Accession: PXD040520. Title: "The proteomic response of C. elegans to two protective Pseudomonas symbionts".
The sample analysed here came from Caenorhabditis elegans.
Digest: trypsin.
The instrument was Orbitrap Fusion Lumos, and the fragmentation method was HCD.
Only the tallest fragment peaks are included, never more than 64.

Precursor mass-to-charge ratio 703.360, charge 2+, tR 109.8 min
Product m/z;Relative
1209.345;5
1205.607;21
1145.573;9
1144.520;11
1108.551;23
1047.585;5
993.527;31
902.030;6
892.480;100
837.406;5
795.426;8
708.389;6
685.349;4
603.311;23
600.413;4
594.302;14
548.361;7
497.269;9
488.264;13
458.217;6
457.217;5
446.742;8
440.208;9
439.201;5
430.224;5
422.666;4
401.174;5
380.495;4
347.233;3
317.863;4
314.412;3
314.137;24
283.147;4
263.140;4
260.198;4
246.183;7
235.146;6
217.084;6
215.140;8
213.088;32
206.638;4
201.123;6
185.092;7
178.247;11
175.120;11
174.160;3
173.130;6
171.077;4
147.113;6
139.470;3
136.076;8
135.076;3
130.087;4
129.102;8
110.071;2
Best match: LSPDTPSC[Carbamidomethyl]FLIR
P(correct): 99%
Molecular formula: C62H100N16O19S
Share of listed intensity explained: 65%
Cleavages seen: 8 of 11
From protein: Choline/ethanolamine kinase (ckb-4, Q9GZF3)
Protein positions: 66-77
Taxon: Caenorhabditis elegans
Ion assignments: 173.130 -> a2, 175.120 -> y1, 185.092 -> int SP, 201.123 -> b2, 213.088 -> int PD, 217.084 -> int DT, 314.137 -> int PDT, 446.742 -> y7++, 488.264 -> y8-H2O++, 497.269 -> y8++, 548.361 -> y4, 594.302 -> y10-H2O++, 603.311 -> y10++, 708.389 -> y5, 795.426 -> y6, 892.480 -> y7, 993.527 -> y8, 1108.551 -> y9, 1205.607 -> y10